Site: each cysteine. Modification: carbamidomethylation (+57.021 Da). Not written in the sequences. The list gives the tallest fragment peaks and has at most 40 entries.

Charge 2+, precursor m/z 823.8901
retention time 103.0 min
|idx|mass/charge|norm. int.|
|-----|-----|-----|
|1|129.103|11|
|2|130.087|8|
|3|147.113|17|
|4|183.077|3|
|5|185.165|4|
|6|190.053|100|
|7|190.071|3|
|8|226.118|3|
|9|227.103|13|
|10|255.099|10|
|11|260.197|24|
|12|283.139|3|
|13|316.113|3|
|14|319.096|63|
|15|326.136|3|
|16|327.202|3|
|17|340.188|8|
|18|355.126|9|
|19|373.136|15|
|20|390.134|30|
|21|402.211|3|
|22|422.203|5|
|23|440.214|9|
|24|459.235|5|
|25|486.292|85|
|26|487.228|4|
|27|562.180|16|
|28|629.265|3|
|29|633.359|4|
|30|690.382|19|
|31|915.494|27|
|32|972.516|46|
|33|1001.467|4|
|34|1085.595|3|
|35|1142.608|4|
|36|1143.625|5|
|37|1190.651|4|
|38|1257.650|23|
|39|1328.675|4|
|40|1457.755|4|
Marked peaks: {"y1 +K": 147.113, "y2 +L": 260.197, "y4 +PE": 486.292, "y5 +F": 633.359, "y6 +G": 690.382, "y8 +PQ": 915.494, "y9 +G": 972.516, "y10 +L": 1085.595, "y1-H2O": 129.103, "y1-NH3": 130.087, "int GPQ": 283.139, "int PEL": 340.188}
Proposed sequence: (+43.01)-M(+15.99)EANGLGPQGFPELK [0.90]
Modifications: carbamylation on the N-terminus and oxidation on M1; Explained intensity: 42%; Protein's organism: Homo sapiens; Measured neutral mass: 1645.766 Da

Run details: The sample comes from Homo sapiens. Sample details: material: erythroid cells differentiated from umbilical cord blood; fraction: SCX fraction 2; method: label-free, Q Exactive. The peptides come from proteins digested with trypsin. Precursor fragmentation: HCD.